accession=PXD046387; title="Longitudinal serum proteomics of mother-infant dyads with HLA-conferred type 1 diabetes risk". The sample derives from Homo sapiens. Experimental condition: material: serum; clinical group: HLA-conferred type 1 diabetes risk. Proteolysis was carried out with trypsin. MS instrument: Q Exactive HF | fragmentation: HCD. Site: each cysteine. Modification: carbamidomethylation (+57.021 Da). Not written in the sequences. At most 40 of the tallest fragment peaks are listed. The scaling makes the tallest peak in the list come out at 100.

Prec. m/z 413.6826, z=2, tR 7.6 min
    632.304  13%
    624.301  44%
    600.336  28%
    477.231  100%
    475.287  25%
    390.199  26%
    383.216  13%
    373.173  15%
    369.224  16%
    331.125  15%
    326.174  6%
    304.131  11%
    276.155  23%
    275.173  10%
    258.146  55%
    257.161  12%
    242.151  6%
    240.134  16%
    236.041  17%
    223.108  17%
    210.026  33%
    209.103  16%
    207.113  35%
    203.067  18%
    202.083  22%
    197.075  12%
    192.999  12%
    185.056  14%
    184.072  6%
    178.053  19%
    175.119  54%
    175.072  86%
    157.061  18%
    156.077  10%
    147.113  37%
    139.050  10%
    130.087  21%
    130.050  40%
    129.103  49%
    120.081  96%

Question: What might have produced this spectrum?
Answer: DSFSNEK (high)

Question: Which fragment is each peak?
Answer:
120.081  F immonium
129.103  y1-18
130.087  y1-17
147.113  y1
175.072  a2
184.072  int(SN-18)
185.056  b2-18
202.083  int(SN)
203.067  b2
258.146  y2-18
276.155  y2
331.125  int(SNE)
373.173  y3-17
390.199  y3
477.231  y4
624.301  y5

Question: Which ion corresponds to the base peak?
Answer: That's y4 at m/z 477.231, in other words the last 4 residues (SNEK), charge 1+.

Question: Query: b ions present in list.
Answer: b2.

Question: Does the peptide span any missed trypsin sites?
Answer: None were missed.